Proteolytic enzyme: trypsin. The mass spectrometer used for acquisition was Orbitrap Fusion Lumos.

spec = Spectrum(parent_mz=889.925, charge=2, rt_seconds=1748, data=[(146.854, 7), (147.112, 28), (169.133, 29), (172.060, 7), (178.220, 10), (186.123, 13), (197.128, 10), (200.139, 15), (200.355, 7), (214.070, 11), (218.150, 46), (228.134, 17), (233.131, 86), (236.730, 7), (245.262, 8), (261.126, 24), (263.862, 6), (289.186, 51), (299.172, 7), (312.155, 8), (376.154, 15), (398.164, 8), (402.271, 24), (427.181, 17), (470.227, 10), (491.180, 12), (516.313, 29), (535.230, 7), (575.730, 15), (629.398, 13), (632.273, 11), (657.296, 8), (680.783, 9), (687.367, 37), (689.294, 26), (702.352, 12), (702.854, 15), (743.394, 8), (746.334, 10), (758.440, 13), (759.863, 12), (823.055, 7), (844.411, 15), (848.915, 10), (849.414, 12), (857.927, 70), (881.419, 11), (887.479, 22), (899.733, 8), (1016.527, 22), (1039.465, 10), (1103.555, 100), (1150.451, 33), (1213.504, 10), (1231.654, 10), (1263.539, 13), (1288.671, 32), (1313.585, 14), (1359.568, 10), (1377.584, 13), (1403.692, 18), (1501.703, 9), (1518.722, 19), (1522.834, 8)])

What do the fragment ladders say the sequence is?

The neutral mass calculated from the precursor m/z 889.925 and charge 2+ is 1777.835 Da.

Here is the y series, read from the C-terminus and starting from water plus a proton (19.018):
y1 147.112: +128.094 = K
y2 218.150: +71.038 = A
y3 289.186: +71.036 = A
y4 402.271: +113.085 = L/I
y5 516.313: +114.042 = N
y6 629.398: +113.085 = L/I
y7 758.440: +129.042 = E
y8 887.479: +129.039 = E
y9 1016.527: +129.048 = E
y10 1103.555: +87.028 = S
y11 1231.654: +128.099 = K
y12 1288.671: +57.017 = G
y13 1403.692: +115.021 = D
y14 1518.722: +115.030 = D
Step from the last y ion to MH+: 260.12 = a gap that may be L/I + M(+15.99), or P + Y (this step gives no order)

Start at 1.007 (a proton) and follow the b series from the N-terminus:
b2 261.126: +260.119 = a gap that may be L/I + M(+15.99), or P + Y (this step gives no order)
b3 376.154: +115.028 = D
b4 491.180: +115.026 = D
b(n) 1150.451: +659.271 = residues left unassigned
b(n) 1263.539: +113.088 = L/I
b(n) 1377.584: +114.045 = N

Reading, N- to C-terminus: <260.119>DDGKSEEELNLAAK (unresolved stretches are given as masses). Mass does not tell L from I, so L stands for either.

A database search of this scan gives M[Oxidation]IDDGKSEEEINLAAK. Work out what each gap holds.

Gap 260.119 -> M[Oxidation]I (260.119)
Its calculated mass is 1777.840 Da, and the precursor gives 1777.835.

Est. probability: 0.99
Annotation: 147.11 -> y1 | 186.12 -> int(GK) | 197.13 -> b2-CH4SO | 200.14 -> y2-H2O | 218.15 -> y2 | 228.13 -> int(IN) | 233.13 -> a2 | 261.13 -> b2 | 289.19 -> y3 | 299.17 -> int(NLA) | 312.16 -> b3-CH4SO | 376.15 -> b3 | 402.27 -> y4 | 427.18 -> b4-CH4SO | 491.18 -> b4 | 516.31 -> y5 | 575.73 -> b10²⁺ | 629.40 -> y6 | 632.27 -> b11²⁺ | 680.78 -> b12-NH3²⁺ | 689.29 -> b12²⁺ | 702.35 -> y13²⁺ | 702.85 -> y13²⁺+i | 758.44 -> y7 | 759.86 -> y14²⁺ | 857.93 -> precursor-CH4SO²⁺ | 881.42 -> precursor-NH3²⁺ | 887.48 -> y8 | 1016.53 -> y9 | 1103.56 -> y10 | 1150.45 -> b10 | 1231.65 -> y11 | 1263.54 -> b11 | 1288.67 -> y12 | 1313.59 -> b12-CH4SO | 1359.57 -> b12-H2O | 1377.58 -> b12 | 1403.69 -> y13 | 1501.70 -> y14-NH3 | 1518.72 -> y14